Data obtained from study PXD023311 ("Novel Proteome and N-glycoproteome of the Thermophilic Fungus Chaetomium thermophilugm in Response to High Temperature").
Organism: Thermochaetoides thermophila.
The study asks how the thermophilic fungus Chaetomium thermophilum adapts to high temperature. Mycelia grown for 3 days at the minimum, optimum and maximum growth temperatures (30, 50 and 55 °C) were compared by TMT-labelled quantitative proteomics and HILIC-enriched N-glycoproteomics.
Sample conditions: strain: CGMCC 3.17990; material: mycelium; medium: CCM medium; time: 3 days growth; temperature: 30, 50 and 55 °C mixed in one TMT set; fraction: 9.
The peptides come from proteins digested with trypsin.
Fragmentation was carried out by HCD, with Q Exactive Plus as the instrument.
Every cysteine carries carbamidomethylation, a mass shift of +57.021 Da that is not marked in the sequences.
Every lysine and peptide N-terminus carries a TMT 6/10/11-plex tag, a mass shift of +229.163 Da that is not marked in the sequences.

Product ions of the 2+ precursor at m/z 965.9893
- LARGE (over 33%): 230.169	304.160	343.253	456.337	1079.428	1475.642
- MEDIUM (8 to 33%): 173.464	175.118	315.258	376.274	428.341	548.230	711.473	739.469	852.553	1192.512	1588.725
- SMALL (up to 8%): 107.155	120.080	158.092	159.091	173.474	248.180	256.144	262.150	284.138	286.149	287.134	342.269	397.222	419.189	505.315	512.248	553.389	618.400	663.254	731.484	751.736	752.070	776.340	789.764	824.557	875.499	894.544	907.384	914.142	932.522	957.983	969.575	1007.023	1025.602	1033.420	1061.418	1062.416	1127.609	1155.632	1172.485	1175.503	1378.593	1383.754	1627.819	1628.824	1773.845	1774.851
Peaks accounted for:
175.118: y1 +R
304.160: y2 +E
419.189: y3 +D
548.230: y4 +E
663.254: y5 +D
776.340: y6 +L
907.384: y7 +M
1079.428: y9 +DG
1192.512: y10 +L
1378.593: y11 +W
1475.642: y12 +P
1588.725: y13 +L
343.253: b1 +L
456.337: b2 +L
553.389: b3 +P
739.469: b4 +W
852.553: b5 +L
1155.632: b8 +DGM
1383.754: b10 +LD
1627.819: b12 +ED
158.092: y1-NH3
286.149: y2-H2O
287.134: y2-NH3
1061.418: y9-H2O
315.258: a1
428.341: a2
711.473: a4
824.557: a5
256.144: int. PW-CO
284.138: int. PW
397.222: int. LPW
512.248: int. PWLD
159.091: imm. W
230.169: tag ion
1628.824: b12 iso1
Proposed peptide: LLPWLDGMLDEDER
Conf.: firm
Not ruled out: -
Modifications: only the fixed ones
Calculated monoisotopic mass: 1929.9709 Da
Precursor error: -3.5 ppm
Protein: Fructose-bisphosphate aldolase (CTHT_0050360, G0SD09)
Species: Chaetomium thermophilum
Measured neutral mass: 1929.964 Da
Stretches of unproven order: D6-G7